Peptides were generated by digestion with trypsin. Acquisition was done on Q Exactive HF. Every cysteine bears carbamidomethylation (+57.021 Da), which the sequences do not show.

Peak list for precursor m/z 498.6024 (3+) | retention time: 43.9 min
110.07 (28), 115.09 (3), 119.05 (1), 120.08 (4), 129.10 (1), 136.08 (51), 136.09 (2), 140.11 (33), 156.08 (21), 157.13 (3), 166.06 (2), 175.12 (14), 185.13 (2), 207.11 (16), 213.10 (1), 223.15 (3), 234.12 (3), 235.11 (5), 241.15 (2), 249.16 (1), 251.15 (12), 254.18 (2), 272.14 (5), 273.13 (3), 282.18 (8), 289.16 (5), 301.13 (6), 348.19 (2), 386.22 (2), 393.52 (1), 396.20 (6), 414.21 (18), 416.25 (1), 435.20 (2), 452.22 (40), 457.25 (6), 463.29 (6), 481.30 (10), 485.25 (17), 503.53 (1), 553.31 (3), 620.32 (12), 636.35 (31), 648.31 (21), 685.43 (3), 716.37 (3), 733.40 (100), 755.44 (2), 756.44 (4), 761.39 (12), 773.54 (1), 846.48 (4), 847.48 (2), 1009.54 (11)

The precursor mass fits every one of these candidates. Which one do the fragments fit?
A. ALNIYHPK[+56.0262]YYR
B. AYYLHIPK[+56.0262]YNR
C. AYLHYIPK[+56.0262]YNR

The answer is AYLHYIPK[+56.0262]YNR, option C. How many b and y ions match? 2 for A, 9 for B and 12 for C.

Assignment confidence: 90%
Peaks accounted for: 733.40 is y5; 136.08 is Y immonium; 452.22 is y3; 636.35 is y4; 110.07 is H immonium; 648.31 is b5; 414.21 is YLH internal; 485.25 is b4; 207.11 is a2; 175.12 is y1; 620.32 is a5; 251.15 is LH internal; 761.39 is b6; 1009.54 is y7; 282.18 is PK[+56.0262] internal; 301.13 is HY internal; 457.25 is a4; 272.14 is y2-NH3; 235.11 is b2; 289.16 is y2; 846.48 is y6; 716.37 is y5-NH3; 223.15 is LH-CO internal; 234.12 is b4-H2O^2; 273.13 is HY-CO internal; 254.18 is PK[+56.0262]-CO internal; 435.20 is y3-NH3; 348.19 is b3